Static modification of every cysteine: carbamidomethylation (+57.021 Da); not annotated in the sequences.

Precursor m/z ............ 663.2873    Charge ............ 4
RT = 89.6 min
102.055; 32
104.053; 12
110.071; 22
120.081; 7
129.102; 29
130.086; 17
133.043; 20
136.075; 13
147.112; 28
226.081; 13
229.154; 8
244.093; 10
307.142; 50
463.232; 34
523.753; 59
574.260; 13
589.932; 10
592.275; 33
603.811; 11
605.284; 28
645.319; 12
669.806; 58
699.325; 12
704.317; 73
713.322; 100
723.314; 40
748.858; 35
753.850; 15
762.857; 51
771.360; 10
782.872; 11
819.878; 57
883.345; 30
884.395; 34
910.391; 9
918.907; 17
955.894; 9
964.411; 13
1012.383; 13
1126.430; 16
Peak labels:
  147.112 y1 +K
  307.142 y2 +C
  463.232 y4 +GV
  592.275 y5 +E
  723.314 y6 +M
  883.345 y7 +C
  1012.383 y8 +E
  1126.430 y9 +N
  523.753 b9(2+)
  605.284 b10(2+) +Y
  669.806 b11(2+) +E
  713.322 b12(2+) +S
  762.857 b13(2+) +V
  819.878 b14(2+) +N
  884.395 b15(2+) +E
  589.932 b15(3+)
  964.411 b16(2+) +C
  129.102 y1-18
  130.086 y1-17
  574.260 y5-18
  704.317 b12-18(2+)
  753.850 b13-18(2+)
  955.894 b16-17(2+)
  226.081 int(NE-18)
  244.093 int(NE)
  102.055 imm. E
  104.053 imm. M
  133.043 imm. C(cam)
  136.075 imm. Y
Proposed peptides:
1. RPEGRTYADYESVNECMEGVCK, almost certain
Mods: only the fixed ones | Chemical formula: C108H168N32O40S3 | Error: -2.1 ppm | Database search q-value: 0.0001 | From protein: Enhancer of rudimentary homolog (ERH, P84090) | Residues: 13-34 | Protein's organism: Homo sapiens | Neutral mass: 2649.120 Da | Residues whose order the peaks leave open: R1-D9, G19-V20

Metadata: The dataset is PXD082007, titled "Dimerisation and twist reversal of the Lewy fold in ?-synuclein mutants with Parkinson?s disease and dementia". Biological source: Homo sapiens. The sample: material: brain; extract: sarkosyl-insoluble fraction; method: label-free LC-MS/MS, Q Exactive Plus. Digestion: trypsin. Method used for fragmentation: HCD.